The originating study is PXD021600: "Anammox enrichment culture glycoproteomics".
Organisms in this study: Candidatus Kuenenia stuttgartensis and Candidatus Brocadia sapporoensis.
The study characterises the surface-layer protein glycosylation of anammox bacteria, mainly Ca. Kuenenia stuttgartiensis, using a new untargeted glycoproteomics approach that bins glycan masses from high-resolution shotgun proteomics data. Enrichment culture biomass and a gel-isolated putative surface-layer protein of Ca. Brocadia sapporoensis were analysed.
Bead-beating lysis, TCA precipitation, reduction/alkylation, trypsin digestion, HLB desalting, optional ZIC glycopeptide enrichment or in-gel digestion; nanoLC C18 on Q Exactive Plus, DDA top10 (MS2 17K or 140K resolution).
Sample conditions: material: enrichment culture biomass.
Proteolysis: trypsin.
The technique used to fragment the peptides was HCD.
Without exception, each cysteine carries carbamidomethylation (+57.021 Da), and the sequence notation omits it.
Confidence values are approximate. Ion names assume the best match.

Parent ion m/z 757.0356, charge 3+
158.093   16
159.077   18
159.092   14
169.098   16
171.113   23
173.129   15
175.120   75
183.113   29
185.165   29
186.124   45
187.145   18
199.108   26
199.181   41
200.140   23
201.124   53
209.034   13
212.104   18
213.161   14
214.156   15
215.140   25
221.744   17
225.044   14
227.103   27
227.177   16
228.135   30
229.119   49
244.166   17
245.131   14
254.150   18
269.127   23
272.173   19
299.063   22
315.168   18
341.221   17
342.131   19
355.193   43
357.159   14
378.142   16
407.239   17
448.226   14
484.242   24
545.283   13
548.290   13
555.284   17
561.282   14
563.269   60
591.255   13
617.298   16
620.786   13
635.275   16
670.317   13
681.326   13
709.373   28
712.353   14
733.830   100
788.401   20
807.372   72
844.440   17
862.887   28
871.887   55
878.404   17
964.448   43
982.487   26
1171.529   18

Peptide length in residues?
Peptide length = 19 residues.

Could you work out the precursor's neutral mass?
M = (m/z − 1.00728) × 3 = 2268.085 Da.

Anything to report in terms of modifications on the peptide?
No modification to report.

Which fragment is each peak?
| m/z | ion |
|---|---|
| 175.12 | y1 |
| 709.37 | y5 |
| 355.19 | y5++ |
| 448.23 | y7++ |
| 563.27 | y9++ |
| 620.79 | y10++ |
| 733.83 | y12++ |
| 807.37 | y13++ |
| 871.89 | y14++ |
| 964.45 | y16++ |
| 229.12 | b2 |
| 158.09 | y1-NH3 |
| 878.40 | y7-NH3 |
| 862.89 | y14-H2O++ |
| 201.12 | a2 |
| 171.11 | int. LG |
| 186.12 | int. GK |
| 199.11 | int. PE-CO |
| 227.10 | int. PE |
| 245.13 | int. FP |
| 315.17 | int. GKE |
| 342.13 | int. PED |

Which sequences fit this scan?
1. LDLGKEFPEDTEADNRYTR 99%

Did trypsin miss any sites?
2, C-terminal to K5 and R16.

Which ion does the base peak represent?
Ion: y12++. m/z: 733.830. Corresponds to the last 12 residues (PEDTEADNRYTR), charge 2+.